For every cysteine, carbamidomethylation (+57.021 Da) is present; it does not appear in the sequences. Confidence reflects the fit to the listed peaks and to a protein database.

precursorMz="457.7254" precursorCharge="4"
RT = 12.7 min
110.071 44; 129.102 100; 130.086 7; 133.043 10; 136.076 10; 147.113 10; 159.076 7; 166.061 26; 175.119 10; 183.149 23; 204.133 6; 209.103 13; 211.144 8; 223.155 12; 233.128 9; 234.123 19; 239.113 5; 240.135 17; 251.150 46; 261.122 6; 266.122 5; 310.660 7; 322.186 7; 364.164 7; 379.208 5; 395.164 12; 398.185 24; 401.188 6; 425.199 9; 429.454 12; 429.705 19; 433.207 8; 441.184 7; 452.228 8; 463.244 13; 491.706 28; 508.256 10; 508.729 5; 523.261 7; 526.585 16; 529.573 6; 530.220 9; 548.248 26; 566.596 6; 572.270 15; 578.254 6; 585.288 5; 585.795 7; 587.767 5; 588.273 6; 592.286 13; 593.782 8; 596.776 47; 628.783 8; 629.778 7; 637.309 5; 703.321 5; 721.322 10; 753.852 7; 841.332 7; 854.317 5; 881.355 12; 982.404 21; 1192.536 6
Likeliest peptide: IHAGEKPITCEECRK
Confidence in the match: 0.99
Mods: only the fixed ones | Elemental formula: C75H126N24O25S2 | Precursor mass error: -2.3 ppm | Order not fixed by the main ion series: E5-K6, C13-R14
Peaks accounted for:
110.071 44 [immonium H]; 129.102 100 [y1-H2O]; 130.086 7 [y1-NH3]; 133.043 10 [immonium C(cam)]; 136.076 10 [unknown]; 147.113 10 [y1]; 159.076 7 [unknown]; 166.061 26 [unknown]; 175.119 10 [unknown]; 183.149 23 [int(PI-CO)]; 204.133 6 [unknown]; 209.103 13 [int(HA)]; 211.144 8 [int(PI)]; 223.155 12 [a2]; 233.128 9 [unknown]; 234.123 19 [unknown]; 239.113 5 [unknown]; 240.135 17 [unknown]; 251.150 46 [b2]; 261.122 6 [unknown]; 266.122 5 [int(HAG)]; 310.660 7 [unknown]; 322.186 7 [b3]; 364.164 7 [unknown]; 379.208 5 [b4]; 395.164 12 [int(HAGE)]; 398.185 24 [y9³⁺]; 401.188 6 [unknown]; 425.199 9 [unknown]; 429.454 12 [y14⁴⁺]; 429.705 19 [y14⁴⁺ isotope]; 433.207 8 [unknown]; 441.184 7 [y6²⁺]; 452.228 8 [unknown]; 463.244 13 [y3]; 491.706 28 [y7²⁺]; 508.256 10 [unknown]; 508.729 5 [unknown]; 523.261 7 [unknown]; 526.585 16 [y13³⁺]; 529.573 6 [unknown]; 530.220 9 [unknown]; 548.248 26 [y8²⁺]; 566.596 6 [unknown]; 572.270 15 [y14³⁺]; 578.254 6 [unknown]; 585.288 5 [unknown]; 585.795 7 [unknown]; 587.767 5 [y9-H2O²⁺]; 588.273 6 [y9-H2O²⁺ isotope]; 592.286 13 [y4]; 593.782 8 [unknown]; 596.776 47 [y9²⁺]; 628.783 8 [unknown]; 629.778 7 [unknown]; 637.309 5 [unknown]; 703.321 5 [y5-H2O]; 721.322 10 [y5]; 753.852 7 [y12²⁺]; 841.332 7 [unknown]; 854.317 5 [unknown]; 881.355 12 [y6]; 982.404 21 [y7]; 1192.536 6 [y9]

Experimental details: Which fragmentation method? HCD. Origin: chemical peptide synthesis.